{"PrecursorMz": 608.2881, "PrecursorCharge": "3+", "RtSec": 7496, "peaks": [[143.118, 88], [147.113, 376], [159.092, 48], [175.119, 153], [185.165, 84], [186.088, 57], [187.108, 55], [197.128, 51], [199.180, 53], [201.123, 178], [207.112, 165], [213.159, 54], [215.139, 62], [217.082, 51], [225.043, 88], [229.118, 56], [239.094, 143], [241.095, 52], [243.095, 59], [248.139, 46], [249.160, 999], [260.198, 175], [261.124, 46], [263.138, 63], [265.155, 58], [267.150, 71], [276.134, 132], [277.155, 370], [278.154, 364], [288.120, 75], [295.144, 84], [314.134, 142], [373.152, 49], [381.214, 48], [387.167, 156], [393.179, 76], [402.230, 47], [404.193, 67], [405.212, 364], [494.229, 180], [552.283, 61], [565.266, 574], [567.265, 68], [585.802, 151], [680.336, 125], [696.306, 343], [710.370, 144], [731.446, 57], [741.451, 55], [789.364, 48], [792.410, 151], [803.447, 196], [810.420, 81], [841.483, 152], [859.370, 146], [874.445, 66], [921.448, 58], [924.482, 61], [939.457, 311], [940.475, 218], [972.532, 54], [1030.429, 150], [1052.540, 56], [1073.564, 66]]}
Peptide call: YIQFQIGNYMATDMK
Probability correct: 0.99
Formula: C82H123N19O24S2 | Intensity explained: 51% | Observed mass: 1821.842 Da
Labelled peaks:
* 147.113 = y1+
* 217.082 = int. TD
* 248.139 = int. QF-CO
* 249.160 = a2+
* 261.124 = y2-NH3+
* 276.134 = int. QF
* 277.155 = b2+
* 278.154 = y2+
* 288.120 = int. ATD
* 393.179 = y3+
* 404.193 = int. QFQ
* 405.212 = b3+
* 494.229 = y4+
* 552.283 = b4+
* 565.266 = y5+
* 680.336 = b5+
* 696.306 = y6+
* 859.370 = y7+
* 1030.429 = y9+

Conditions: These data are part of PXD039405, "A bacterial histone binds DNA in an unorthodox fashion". Recorded for this sample: organism: Bdellovibrio bacteriovorus; material: cells; extract: whole cell extract; method: Q Exactive, HCD, 120 min gradient. Digestion: trypsin. Peptide fragmentation: HCD.